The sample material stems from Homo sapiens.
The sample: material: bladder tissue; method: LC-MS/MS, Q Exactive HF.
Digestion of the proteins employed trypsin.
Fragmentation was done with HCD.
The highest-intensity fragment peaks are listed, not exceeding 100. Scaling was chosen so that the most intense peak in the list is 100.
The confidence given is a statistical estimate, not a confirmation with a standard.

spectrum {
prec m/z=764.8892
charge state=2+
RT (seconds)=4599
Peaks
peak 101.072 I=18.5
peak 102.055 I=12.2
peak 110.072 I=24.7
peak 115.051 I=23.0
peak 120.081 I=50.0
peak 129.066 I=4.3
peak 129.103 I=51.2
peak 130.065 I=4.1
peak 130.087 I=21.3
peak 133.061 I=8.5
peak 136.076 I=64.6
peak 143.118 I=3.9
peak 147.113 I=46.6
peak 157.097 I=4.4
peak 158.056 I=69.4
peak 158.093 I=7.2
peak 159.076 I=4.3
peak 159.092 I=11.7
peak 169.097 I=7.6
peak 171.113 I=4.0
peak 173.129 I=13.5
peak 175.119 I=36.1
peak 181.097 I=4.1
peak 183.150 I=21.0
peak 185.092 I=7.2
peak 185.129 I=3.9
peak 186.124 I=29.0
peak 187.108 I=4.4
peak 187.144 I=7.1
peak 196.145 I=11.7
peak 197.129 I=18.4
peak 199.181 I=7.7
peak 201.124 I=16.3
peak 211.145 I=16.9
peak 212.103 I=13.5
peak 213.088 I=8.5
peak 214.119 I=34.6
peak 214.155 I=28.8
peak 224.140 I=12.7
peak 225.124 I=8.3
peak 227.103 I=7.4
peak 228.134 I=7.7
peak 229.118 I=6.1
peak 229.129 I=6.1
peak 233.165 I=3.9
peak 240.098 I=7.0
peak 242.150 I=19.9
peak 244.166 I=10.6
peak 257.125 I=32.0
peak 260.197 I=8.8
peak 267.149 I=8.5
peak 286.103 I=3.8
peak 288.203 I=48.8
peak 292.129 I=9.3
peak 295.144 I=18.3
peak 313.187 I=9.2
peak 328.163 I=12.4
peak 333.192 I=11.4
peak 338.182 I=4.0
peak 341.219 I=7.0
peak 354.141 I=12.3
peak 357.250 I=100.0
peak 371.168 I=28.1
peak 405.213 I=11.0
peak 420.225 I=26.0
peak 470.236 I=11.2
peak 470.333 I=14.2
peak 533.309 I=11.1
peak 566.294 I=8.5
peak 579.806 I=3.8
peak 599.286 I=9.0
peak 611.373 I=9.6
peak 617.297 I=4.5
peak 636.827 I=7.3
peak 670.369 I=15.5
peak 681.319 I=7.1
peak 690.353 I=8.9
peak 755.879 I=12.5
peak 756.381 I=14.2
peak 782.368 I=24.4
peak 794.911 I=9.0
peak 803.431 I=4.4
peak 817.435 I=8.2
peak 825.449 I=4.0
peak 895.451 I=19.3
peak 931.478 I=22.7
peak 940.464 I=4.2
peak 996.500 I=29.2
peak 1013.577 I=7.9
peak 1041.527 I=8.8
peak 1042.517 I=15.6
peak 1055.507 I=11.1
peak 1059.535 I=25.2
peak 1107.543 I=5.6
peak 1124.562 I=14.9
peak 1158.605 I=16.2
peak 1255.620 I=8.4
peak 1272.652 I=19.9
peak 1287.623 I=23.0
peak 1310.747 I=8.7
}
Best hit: (+43.01)-NVNVQNFHISWK [99%]
Modified residues: carbamylation on the N-terminus
Chemical formula: C69H101N21O19
Bonds covered: 11 of 11
Measured neutral mass: 1527.764 Da
Fragment ions: {"147.113": "y1 +K", "333.192": "y2 +W", "420.225": "y3 +S", "533.309": "y4 +I", "670.369": "y5 +H", "817.435": "y6 +F", "931.478": "y7 +N", "1059.535": "y8 +Q", "1158.605": "y9 +V", "579.806": "y9++", "1272.652": "y10 +N", "636.827": "y10++", "158.056": "b1 +(+43.01)-N", "257.125": "b2 +V", "371.168": "b3 +N", "470.236": "b4 +V", "129.103": "y1-H2O", "130.087": "y1-NH3", "1041.527": "y8-H2O", "1042.517": "y8-NH3", "1255.620": "y10-NH3", "240.098": "b2-NH3", "354.141": "b3-NH3", "229.129": "a2", "755.879": "p-H2O++", "313.187": "int. VNV", "338.182": "int. HIS", "101.072": "imm(Q)", "110.072": "imm(H)", "120.081": "imm(F)", "159.092": "imm(W)", "756.381": "p-H2O++ iso1"}